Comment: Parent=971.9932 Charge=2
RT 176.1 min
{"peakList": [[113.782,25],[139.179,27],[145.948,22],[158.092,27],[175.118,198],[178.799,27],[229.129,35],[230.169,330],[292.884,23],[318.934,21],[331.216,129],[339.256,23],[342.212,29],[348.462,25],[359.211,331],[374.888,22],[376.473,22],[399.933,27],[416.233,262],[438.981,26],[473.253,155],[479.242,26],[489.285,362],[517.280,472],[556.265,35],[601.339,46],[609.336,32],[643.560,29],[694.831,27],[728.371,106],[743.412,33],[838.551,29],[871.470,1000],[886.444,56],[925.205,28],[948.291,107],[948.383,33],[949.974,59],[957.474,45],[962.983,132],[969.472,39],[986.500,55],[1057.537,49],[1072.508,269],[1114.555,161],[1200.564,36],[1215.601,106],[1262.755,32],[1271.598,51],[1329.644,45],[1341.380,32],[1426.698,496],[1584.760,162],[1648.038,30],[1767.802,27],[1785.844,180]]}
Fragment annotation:
y1 175.12
y7 601.34
y9 743.41
y11 871.47
y12 986.50
y13 1057.54
y14 1114.56
y15 1215.60
y16 1329.64
y17 1426.70
b1 359.21
b2 416.23
b3 517.28
b5 728.37
b7 886.44
b8 957.47
b9 1072.51
b11 1200.56
b12 1271.60
y1-NH3 158.09
y2-NH3 229.13
y3-NH3 342.21
y12-NH3 969.47
a1 331.22
a3 489.29
p-H2O^2 962.98
whole tag 230.17
Best candidate: [TMT6plex]-EGTPNTGADGAAAGGGALAR
Certainty: very high
PTMs: a TMT 6/10/11-plex tag on the N-terminus
Precursor error: +0.6 ppm
Share of listed intensity explained: 79%
Bond coverage: 13 of 19
Protein: Uncharacterized protein (CHLRE_03g161550v5, A8IFZ1)
Organism: Chlamydomonas reinhardtii

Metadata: Sample: Chlamydomonas reinhardtii. Conditions of this sample: method: TMT 6-plex, Q Exactive Plus. Peptides were produced with trypsin as the protease. Frag. method: HCD.